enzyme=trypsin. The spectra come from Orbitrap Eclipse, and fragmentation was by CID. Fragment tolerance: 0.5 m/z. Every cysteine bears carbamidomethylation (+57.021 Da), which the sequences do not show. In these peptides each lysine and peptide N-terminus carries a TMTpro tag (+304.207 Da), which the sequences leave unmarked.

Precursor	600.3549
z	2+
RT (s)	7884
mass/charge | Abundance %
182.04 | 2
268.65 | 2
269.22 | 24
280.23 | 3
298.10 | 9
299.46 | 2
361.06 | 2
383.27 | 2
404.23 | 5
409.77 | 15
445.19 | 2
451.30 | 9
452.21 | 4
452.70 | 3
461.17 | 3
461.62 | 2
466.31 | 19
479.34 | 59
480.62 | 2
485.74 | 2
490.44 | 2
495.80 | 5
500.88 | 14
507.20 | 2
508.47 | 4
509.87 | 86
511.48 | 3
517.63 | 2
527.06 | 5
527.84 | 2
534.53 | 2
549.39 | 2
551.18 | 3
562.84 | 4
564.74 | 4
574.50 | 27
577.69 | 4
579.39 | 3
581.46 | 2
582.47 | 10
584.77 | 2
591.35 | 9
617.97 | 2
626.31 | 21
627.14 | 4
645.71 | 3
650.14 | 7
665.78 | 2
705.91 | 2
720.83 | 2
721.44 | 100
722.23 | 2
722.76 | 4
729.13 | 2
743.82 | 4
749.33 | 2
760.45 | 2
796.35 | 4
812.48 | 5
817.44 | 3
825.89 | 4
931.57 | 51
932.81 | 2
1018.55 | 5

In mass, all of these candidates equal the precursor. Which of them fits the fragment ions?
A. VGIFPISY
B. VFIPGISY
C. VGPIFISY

The answer is VGIFPISY, option A.

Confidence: secure, 99%
Matched peaks: {"y1": 182.04, "y2": 269.22, "y4": 479.34, "y5": 626.31, "y7": 796.35, "b1": 404.23, "b3": 574.50, "b4": 721.44, "b6": 931.57, "b7": 1018.55, "p-H2O++": 591.35, "y5 isotope": 627.14}